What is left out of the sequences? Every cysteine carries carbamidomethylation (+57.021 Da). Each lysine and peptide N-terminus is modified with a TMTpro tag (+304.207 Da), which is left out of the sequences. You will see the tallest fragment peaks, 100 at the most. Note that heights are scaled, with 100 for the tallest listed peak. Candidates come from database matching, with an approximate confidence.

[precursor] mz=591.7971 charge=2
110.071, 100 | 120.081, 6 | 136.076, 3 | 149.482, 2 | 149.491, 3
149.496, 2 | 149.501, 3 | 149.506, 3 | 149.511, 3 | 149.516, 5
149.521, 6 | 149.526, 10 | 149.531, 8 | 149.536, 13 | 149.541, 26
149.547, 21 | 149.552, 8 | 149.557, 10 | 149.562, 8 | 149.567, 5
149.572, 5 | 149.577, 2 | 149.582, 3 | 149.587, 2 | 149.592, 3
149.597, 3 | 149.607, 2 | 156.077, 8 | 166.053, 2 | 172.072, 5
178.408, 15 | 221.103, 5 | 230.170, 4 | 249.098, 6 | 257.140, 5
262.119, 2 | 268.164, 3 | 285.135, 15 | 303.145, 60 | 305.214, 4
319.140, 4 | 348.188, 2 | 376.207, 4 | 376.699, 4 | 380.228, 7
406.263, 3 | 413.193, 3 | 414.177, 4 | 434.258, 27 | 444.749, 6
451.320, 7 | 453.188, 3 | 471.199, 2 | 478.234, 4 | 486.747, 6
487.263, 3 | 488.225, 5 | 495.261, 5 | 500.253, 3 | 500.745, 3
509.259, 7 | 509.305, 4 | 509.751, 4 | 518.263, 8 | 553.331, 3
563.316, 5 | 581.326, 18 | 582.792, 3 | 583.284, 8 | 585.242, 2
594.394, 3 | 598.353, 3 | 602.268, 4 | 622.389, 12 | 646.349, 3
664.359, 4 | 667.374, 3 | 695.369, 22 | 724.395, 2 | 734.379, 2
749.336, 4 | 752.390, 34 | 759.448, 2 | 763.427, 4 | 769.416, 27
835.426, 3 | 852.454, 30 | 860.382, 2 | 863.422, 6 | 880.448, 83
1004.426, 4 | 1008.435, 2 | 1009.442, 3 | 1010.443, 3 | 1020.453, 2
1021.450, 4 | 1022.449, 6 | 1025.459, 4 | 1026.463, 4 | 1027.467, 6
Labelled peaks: y2 (303.15); y4 (488.23); y5 (602.27); y6 (749.34); b1 (434.26); b2 (581.33); b3 (695.37); b4 (752.39); b5 (880.45); b6++ (509.26); y2-H2O (285.14); y3-H2O (413.19); y3-NH3 (414.18); y4-NH3 (471.20); y5-NH3 (585.24); b2-H2O (563.32); b4-H2O (734.38); b5-NH3 (863.42); b6-H2O++ (500.25); b6-NH3++ (500.75); a1 (406.26); a2 (553.33); a3 (667.37); a4 (724.40); a5 (852.45); parent-H2O++ (582.79); parent-NH3++ (583.28); internal NG (172.07); internal FN (262.12); internal FNG (319.14); H immonium (110.07); F immonium (120.08); whole tag (305.21)
Putative peptide: EFNGQHF
Assignment confidence: 99%
Runners-up: none in contention
Molecular formula: C48[13C]7H76N12[15N]2O15 | Calculated mass: 1181.5790 Da | Error: +0.5 ppm | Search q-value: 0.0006 | From protein: Succinyl-CoA:3-ketoacid coenzyme A transferase 1, mitochondrial (OXCT1, P55809) | Residues: 191-197 | Neutral mass: 1181.580 Da | Residues the ladder does not order: none

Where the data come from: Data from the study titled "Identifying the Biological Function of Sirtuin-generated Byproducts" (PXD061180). This one is from Homo sapiens. The sample: strain: HCT116; material: cell lysate; extract: soluble fraction after 48-58 °C heat gradient; multiplexed treatments: water control, O-acetyl-ADP-ribose, ADP-ribose, nicotinamide, NAD, AMP (1 mM each). Proteins were proteolysed with trypsin. Acquisition details: instrument Orbitrap Fusion Lumos, fragmentation HCD.